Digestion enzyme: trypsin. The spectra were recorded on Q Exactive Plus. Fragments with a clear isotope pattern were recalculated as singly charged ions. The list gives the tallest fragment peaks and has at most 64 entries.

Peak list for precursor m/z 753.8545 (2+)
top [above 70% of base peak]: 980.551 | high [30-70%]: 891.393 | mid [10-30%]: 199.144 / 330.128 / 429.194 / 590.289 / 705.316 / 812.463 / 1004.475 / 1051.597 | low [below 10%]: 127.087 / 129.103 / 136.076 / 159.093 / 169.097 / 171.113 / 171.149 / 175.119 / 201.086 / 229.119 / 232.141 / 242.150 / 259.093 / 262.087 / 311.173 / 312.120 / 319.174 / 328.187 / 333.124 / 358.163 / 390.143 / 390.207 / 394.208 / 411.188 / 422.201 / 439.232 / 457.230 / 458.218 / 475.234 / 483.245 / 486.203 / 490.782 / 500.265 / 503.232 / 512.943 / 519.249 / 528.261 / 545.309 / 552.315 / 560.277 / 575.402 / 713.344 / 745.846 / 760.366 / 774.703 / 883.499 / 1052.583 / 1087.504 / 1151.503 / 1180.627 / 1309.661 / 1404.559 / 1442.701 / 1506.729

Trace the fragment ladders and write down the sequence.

In neutral form, the 2+ precursor at m/z 753.8545 has a mass of 1505.694 Da.

y ladder as read from the C-terminus, with water plus a proton (19.018) as the base:
y1 175.119: +156.101 = R
y2 232.141: +57.022 = G
y3 319.174: +87.033 = S
y4 390.207: +71.033 = A
y5 519.249: +129.042 = E
y6 590.289: +71.040 = A
y7 705.316: +115.027 = D
y8 891.393: +186.077 = W
y9 1004.475: +113.082 = L/I
y10 1151.503: +147.028 = M(+15.99)
The gap from the last y ion to the whole peptide (MH+) is 355.20, which corresponds to an open gap

b ions read from the N-terminal end; the starting point is a proton (1.007):
b2 171.113: +170.106 = a mass that would fit A + V, or G + L/I
b3 242.150: +71.037 = A
b5 503.232: +261.082 = a mass that would fit C(+57.02) + T, or M(+15.99) + N

b 242.150 plus y 1151.503 differs from the neutral mass plus two protons by 114.06 = N

These steps get as far as [170.106 Da]ANM[Oxidation]LWDAEASGR, leaving the gaps open. Each L may be isoleucine.

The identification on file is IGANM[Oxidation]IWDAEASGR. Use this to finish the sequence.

- IG: calculated 170.106, observed 170.106
The whole peptide comes to 1505.693 Da, against 1505.694 measured.

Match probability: 99%
Ions assigned: immonium W 159.093; b2 171.113; y1 175.119; y2 232.141; b3 242.150; y3 319.174; int. ANM[Oxidation] 333.124; int. GANM[Oxidation] 390.143; y4 390.207; b5-CH4SO 439.232; a5 475.234; b5-NH3 486.203; b5 503.232; y5 519.249; b6-CH4SO 552.315; y6 590.289; y7 705.316; y8 891.393; y9 1004.475; y10 1151.503